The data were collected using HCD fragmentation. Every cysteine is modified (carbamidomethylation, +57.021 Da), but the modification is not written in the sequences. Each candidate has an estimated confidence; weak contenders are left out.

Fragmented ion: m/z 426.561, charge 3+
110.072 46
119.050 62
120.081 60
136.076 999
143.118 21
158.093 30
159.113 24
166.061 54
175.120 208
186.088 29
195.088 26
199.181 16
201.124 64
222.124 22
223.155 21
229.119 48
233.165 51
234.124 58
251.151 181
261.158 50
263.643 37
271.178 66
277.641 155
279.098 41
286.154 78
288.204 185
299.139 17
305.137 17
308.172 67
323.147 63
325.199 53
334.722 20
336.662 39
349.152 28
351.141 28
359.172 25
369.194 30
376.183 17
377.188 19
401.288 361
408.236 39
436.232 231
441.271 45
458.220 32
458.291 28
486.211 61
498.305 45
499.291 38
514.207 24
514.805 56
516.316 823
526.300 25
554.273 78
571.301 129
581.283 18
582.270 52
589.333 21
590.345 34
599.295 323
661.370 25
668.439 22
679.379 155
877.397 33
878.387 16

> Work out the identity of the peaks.
imm(H) at 110.072; imm(Y) at 136.076; y1-17 at 158.093; y1 at 175.120; GQ internal at 186.088; HG internal at 195.088; DL-28 internal at 201.124; a2 at 223.155; DL internal at 229.119; b2 at 251.151; y2-17 at 271.178; YD internal at 279.098; y2 at 288.204; b3 at 308.172; HGQ internal at 323.147; GQY internal at 349.152; y3 at 401.288; a4 at 408.236; b4 at 436.232; HGQY internal at 486.211; y4-18 at 498.305; y4-17 at 499.291; y4 at 516.316; a5 at 571.301; b5-18 at 581.283; b5-17 at 582.270; b5 at 599.295; y5-18 at 661.370; y5 at 679.379

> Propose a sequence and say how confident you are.
IHGQYYDLLR (prob. 99%)

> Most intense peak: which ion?
The signal at m/z 136.076 corresponds to imm(Y), namely the immonium ion of tyrosine.